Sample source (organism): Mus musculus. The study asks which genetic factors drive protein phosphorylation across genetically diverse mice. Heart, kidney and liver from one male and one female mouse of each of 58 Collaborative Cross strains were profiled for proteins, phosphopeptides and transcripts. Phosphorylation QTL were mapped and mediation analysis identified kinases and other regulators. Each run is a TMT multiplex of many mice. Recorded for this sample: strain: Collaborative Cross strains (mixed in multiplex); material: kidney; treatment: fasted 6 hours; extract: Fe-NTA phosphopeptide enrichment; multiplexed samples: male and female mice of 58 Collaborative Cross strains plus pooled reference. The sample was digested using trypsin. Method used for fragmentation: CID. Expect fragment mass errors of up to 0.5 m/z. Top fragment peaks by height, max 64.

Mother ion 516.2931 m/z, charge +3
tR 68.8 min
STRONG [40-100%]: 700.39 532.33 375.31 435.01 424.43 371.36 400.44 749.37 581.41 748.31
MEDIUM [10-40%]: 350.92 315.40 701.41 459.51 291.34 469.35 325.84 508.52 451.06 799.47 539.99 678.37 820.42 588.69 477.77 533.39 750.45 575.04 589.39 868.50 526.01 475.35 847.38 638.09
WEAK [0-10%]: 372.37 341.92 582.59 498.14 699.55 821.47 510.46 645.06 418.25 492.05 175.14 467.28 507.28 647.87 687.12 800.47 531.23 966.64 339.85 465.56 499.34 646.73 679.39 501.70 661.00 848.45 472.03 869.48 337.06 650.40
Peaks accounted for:
y1: 175.14
y5 2+: 291.34
b4 2+: 315.40
y6-H3PO4 2+: 325.84
b5 2+: 350.92
y3: 371.36
y3 isotope: 372.37
b6 2+: 400.44
b1: 418.25
y7 2+: 424.43
b7-H3PO4 2+: 435.01
y9-H3PO4 2+ or y8 2+: 459.51
y4-NH3: 467.28
b2: 475.35
y9 2+: 508.52
b3 or b8 2+: 532.33
b9-H3PO4 2+: 539.99
y5: 581.41
y5 isotope: 582.59
b9 2+ or b10-H3PO4 2+: 588.69
b11-H3PO4 2+: 638.09
y6-H3PO4: 650.40
b5: 700.39
b5 isotope: 701.41
y6: 748.31
b6: 799.47
b6 isotope: 800.47
y8-H3PO4: 820.42
y8-H3PO4 isotope: 821.47
y7: 847.38
y7 isotope: 848.45
b7-H3PO4: 868.50
b7-H3PO4 isotope: 869.48
Matches: {"(+304.21)-LGGPAVS(+79.97)PLPVR": 0.99}
Chemical formula: C61[13C]7H117N16[15N]2O20P | Monoisotopic mass: 1545.8605 Da | Precursor mass error: -1.9 ppm | Backbone bonds with an ion: 9 of 11 | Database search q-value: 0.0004 | Taxon: Mus musculus | Stretches of unproven order: P8-L9, P10-V11